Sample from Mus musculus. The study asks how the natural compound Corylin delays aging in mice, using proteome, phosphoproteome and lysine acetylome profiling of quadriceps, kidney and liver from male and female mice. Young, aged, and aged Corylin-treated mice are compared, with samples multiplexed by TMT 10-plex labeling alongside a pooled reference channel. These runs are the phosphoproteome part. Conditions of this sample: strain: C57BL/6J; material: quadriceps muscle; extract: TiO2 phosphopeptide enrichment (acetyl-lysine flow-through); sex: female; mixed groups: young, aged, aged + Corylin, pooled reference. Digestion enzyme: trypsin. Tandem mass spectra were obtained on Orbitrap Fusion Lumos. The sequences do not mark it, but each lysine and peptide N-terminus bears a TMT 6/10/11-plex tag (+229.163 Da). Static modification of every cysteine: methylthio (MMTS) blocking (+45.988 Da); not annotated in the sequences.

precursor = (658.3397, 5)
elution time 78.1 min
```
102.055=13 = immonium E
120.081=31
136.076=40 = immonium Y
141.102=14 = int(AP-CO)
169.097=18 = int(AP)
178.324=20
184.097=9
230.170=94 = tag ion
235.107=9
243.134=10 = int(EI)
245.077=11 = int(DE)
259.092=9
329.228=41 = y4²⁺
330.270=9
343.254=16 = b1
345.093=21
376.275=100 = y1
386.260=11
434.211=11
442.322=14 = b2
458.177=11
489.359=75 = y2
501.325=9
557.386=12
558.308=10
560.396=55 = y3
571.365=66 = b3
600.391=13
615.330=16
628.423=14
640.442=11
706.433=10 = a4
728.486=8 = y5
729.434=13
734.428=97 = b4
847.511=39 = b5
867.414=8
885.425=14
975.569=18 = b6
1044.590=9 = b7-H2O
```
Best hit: IVEYLQSYDEITAM(ox)TGDGVNDAPALK
Est. probability: 0.90
Lower-ranked matches: nothing close
Mods: oxidation on M14
Error: -1.9 ppm
Share of listed intensity explained: 74%
Backbone bonds with an ion: 11 of 25
Protein match: Sarcoplasmic/endoplasmic reticulum calcium ATPase 1 (Atp2a1, Q8R429)
Position in protein: 687-712
Taxon: Mus musculus
Residues whose order the peaks leave open: S7-D21